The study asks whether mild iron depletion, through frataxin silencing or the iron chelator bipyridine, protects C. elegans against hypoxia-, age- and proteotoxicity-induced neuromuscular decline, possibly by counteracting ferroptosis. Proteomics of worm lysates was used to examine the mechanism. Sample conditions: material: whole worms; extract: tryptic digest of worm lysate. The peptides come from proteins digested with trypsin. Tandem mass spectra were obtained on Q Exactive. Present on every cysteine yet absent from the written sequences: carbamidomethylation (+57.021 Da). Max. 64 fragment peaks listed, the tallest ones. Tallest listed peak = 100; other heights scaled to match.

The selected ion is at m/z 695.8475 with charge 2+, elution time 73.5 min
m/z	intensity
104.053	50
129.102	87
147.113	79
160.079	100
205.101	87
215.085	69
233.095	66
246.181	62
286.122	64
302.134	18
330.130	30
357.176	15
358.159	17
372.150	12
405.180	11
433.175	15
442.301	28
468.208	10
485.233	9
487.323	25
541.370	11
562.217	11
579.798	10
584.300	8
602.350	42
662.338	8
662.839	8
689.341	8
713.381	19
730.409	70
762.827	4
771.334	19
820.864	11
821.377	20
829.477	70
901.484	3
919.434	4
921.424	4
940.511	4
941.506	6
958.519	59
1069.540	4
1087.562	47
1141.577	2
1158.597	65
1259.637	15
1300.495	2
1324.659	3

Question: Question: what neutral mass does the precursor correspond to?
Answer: Result 1389.680 Da; calc: (m/z − 1.00728) × 2.

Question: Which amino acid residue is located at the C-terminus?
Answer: Lysine, K.

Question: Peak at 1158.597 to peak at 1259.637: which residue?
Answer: A gap of 101.040 fits threonine (T), residue mass 101.048.

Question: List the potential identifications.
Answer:
- MTAEEVQDQIVK | 99%

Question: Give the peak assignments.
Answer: 104.053 = imm. M; 129.102 = y1-H2O; 147.113 = y1; 205.101 = a2; 215.085 = b2-H2O; 233.095 = b2; 246.181 = y2; 286.122 = b3-H2O; 302.134 = internal-TAE; 330.130 = internal-AEE; 357.176 = internal-EVQ; 358.159 = internal-EEV; 372.150 = internal-QDQ; 405.180 = a4; 433.175 = b4; 485.233 = internal-QDQI; 487.323 = y4; 562.217 = b5; 579.798 = y10++; 602.350 = y5; 713.381 = y6-NH3; 730.409 = y6; 771.334 = b7-H2O; 829.477 = y7; 940.511 = y8-H2O; 958.519 = y8; 1087.562 = y9; 1141.577 = y10-NH3; 1158.597 = y10; 1259.637 = y11

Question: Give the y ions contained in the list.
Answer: y1, y2, y4, y5, y6, y7, y8, y9, y10 and y11.

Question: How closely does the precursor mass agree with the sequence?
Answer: Computed m/z 695.8478, giving -0.4 ppm error.

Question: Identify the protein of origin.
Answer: Small ribosomal subunit protein uS15 (rps-13, P51404), residues 28 to 39.

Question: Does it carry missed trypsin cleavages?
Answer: No missed cleavages.